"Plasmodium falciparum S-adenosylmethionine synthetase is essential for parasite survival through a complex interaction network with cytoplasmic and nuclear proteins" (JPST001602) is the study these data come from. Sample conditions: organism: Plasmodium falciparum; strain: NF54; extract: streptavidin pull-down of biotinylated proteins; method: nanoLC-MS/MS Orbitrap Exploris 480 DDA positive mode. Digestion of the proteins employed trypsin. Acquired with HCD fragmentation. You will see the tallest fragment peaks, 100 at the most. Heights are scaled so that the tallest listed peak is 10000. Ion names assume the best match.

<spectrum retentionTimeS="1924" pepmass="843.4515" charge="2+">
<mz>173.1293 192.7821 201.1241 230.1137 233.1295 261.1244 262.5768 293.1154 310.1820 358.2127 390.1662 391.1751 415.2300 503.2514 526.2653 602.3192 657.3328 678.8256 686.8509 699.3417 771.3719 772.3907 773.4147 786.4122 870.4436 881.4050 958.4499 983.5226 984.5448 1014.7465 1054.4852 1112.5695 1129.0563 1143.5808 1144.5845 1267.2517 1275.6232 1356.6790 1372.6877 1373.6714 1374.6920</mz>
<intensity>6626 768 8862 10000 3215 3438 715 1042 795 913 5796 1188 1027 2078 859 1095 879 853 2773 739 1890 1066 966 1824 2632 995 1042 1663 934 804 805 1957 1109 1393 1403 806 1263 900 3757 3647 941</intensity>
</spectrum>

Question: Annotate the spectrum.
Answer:
- 230.1137: y2
- 201.1241: b2
- 173.1293: a2
- 390.1662: int. PYE
- 1372.6877: y12
- 261.1244: int. PY
- 233.1295: int. PY-CO
- 686.8509: y12²⁺
- 870.4436: y8
- 503.2514: int. LPYE
- 1112.5695: y10
- 771.3719: y7
- 983.5226: y9
- 1275.6232: y11
- 602.3192: int. PYEIV
- 293.1154: int. YE
- 415.2300: y4
- 358.2127: y3
- 657.3328: y6
- 526.2653: y5-NH3

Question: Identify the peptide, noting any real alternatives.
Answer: SLLPYEIVNNQGKPN 99%

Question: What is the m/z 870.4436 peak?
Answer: The signal at m/z 870.4436 corresponds to y8, namely the last 8 residues (VNNQGKPN), charge 1+.

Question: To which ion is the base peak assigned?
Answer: Ion y2 is the peak at m/z 230.1137: the last 2 residues (PN), charge 1+.